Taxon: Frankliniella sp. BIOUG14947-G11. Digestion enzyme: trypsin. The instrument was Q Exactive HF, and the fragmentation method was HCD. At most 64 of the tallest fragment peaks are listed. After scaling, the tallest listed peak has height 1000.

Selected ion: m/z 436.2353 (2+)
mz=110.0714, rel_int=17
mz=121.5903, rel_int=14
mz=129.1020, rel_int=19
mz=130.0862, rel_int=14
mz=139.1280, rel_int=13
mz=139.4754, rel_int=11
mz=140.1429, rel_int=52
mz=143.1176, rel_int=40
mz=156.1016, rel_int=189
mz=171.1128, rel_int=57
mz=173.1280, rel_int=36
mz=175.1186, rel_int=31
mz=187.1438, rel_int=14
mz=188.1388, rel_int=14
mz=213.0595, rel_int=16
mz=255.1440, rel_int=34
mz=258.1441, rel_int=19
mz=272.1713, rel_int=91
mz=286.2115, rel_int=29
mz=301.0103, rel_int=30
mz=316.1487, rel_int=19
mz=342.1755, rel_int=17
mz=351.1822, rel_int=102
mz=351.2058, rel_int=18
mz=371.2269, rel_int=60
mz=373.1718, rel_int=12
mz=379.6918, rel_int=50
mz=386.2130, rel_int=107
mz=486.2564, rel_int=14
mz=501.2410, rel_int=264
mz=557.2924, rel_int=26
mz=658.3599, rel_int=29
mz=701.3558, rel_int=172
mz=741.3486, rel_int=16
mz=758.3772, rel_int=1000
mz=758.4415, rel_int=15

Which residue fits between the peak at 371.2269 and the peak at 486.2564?
The distance between the peaks is 115.0295, which fits the residue mass of aspartate (D), 115.0269.

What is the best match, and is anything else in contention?
IGK[Lactyl]DNPR
Conf.: strong, 90%

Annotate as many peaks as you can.
ion	m/z
a2	143.12
b2	171.11
y1	175.12
y2-17	255.14
internal GK[Lactyl]	258.14
y2	272.17
internal K[Lactyl]D	316.15
y5-18(2+)	342.18
y5(2+)	351.18
b3	371.23
internal GK[Lactyl]D	373.17
y6(2+)	379.69
y3	386.21
b4	486.26
y4	501.24
y5	701.36
y6-17	741.35
y6	758.38

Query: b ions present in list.
b2, b3 and b4.

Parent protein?
transketolase (LOC113216888, A0A6J1TID0, Frankliniella occidentalis), residues 332 to 338.

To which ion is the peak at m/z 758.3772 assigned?
The peak at m/z 758.3772 belongs to y6, i.e. the last 6 residues (GKDNPR), charge 1+.